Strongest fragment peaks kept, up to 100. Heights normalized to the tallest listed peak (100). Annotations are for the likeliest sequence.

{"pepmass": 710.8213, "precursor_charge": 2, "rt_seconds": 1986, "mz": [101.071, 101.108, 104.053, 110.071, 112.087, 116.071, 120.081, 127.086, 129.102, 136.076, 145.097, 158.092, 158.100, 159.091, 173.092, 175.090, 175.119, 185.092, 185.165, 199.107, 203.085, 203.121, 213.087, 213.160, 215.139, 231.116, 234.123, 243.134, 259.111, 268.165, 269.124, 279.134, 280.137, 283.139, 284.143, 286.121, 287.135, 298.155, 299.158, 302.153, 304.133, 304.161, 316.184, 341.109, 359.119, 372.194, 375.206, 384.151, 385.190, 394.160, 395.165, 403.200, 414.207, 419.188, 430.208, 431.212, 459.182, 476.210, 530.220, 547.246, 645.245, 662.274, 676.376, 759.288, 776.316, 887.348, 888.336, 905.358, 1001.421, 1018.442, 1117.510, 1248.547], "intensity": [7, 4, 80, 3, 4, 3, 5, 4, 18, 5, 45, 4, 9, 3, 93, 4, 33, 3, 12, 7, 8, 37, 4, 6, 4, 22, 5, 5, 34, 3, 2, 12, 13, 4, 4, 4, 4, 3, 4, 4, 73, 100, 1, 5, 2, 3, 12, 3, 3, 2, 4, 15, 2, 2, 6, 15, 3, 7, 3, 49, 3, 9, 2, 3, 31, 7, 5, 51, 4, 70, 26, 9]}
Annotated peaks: 175.119 y1 | 304.161 y2 | 419.188 y3 | 476.210 y4 | 547.246 y5 | 662.274 y6 | 776.316 y7 | 905.358 y8 | 1018.442 y9 | 1117.510 y10 | 1248.547 y11 | 173.092 b2 | 304.133 b3 | 403.200 b4 | 158.092 y1-NH3 | 287.135 y2-NH3 | 459.182 y4-NH3 | 530.220 y5-NH3 | 645.245 y6-NH3 | 759.288 y7-NH3 | 887.348 y8-H2O | 888.336 y8-NH3 | 1001.421 y9-NH3 | 286.121 b3-H2O | 385.190 b4-H2O | 145.097 a2 | 375.206 a4 | 175.090 internal AM-CO | 185.165 internal VI-CO | 203.085 internal AM | 203.121 internal MV-CO | 213.160 internal VI | 215.139 internal IE-CO | 231.116 internal MV | 243.134 internal IE | 302.153 internal AMV | 341.109 internal END-H2O | 359.119 internal END | 104.053 imm. M | 112.087 imm. R-NH3
Top candidate: TAMVIENDAGDER
Confidence in the match: 99%
Calculated mass: 1419.6300 Da | Explained intensity: 81% | Bond coverage: 11 of 12 | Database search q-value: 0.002 | Protein match: Inter-alpha-trypsin inhibitor heavy chain H2 (Itih2, Q61703) | Taxon: Mus musculus | Measured neutral mass: 1419.628 Da

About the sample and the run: The sample was prepared from Mus musculus. Sample details: strain: CD1; material: plasma; extract: heparin-bound fraction; health: normal pancreas. The proteins were cleaved with trypsin. Instrument: Q Exactive.